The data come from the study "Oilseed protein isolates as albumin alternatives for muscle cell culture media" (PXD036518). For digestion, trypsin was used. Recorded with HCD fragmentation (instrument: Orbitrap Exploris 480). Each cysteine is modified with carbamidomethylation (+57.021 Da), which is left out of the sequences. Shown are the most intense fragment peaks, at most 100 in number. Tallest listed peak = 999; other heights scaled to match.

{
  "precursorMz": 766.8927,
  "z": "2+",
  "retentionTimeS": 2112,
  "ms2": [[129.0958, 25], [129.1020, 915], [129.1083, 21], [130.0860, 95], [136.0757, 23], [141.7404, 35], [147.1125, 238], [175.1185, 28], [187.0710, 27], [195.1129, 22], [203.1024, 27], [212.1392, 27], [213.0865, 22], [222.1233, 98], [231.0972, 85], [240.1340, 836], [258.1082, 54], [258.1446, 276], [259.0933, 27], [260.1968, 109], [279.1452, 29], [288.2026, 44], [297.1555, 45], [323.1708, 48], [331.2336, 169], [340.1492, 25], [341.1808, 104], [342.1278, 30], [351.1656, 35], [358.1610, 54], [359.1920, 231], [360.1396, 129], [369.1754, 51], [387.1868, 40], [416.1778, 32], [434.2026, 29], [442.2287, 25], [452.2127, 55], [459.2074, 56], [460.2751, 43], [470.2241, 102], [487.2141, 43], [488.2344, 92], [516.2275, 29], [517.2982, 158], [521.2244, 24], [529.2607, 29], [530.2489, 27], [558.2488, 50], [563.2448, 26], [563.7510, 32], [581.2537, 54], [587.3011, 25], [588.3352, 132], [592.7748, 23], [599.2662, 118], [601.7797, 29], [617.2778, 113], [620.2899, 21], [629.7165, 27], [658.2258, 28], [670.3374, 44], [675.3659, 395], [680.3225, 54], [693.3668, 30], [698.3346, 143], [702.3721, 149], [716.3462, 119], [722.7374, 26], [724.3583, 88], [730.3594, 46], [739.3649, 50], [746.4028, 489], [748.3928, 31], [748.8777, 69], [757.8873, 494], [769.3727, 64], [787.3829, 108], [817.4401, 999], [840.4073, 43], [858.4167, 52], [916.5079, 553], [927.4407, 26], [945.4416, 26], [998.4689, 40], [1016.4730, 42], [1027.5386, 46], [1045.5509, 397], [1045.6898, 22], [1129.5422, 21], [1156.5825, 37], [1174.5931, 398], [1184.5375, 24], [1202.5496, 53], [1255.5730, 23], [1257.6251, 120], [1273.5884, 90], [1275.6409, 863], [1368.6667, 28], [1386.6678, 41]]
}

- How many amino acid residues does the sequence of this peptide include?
  Residue count: 15.

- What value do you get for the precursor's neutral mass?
  Result 1531.771 Da; calc: (m/z − 1.00728) × 2.

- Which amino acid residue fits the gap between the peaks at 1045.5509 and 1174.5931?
  Subtraction gives 129.0422, which matches the residue mass of glutamate (E) (129.0426).

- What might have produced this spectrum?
  * EKTEEVAASAGEALK	confident, 99%

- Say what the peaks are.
  147.1125 → y1
260.1968 → y2
331.2336 → y3
460.2751 → y4
517.2982 → y5
588.3352 → y6
675.3659 → y7
746.4028 → y8
817.4401 → y9
916.5079 → y10
1045.5509 → y11
1174.5931 → y12
1275.6409 → y13
702.3721 → y14 2+
258.1446 → b2
359.1920 → b3
488.2344 → b4
617.2778 → b5
716.3462 → b6
787.3829 → b7
858.4167 → b8
1202.5496 → b12
601.7797 → b12 2+
1273.5884 → b13
1386.6678 → b14
129.1020 → y1-H2O
130.0860 → y1-NH3
1027.5386 → y11-H2O
1156.5825 → y12-H2O
1257.6251 → y13-H2O
693.3668 → y14-H2O 2+
240.1340 → b2-H2O
341.1808 → b3-H2O
470.2241 → b4-H2O
599.2662 → b5-H2O
698.3346 → b6-H2O
769.3727 → b7-H2O
840.4073 → b8-H2O
927.4407 → b9-H2O
998.4689 → b10-H2O
1184.5375 → b12-H2O
592.7748 → b12-H2O 2+
1255.5730 → b13-H2O
1368.6667 → b14-H2O
757.8873 → precursor-H2O 2+
187.0710 → GE internal
203.1024 → TE-CO internal
213.0865 → TE-H2O internal
231.0972 → TE internal
258.1082 → AGE internal
259.0933 → EE internal
340.1492 → EEV-H2O internal
342.1278 → TEE-H2O internal
358.1610 → EEV internal
360.1396 → TEE internal
459.2074 → TEEV internal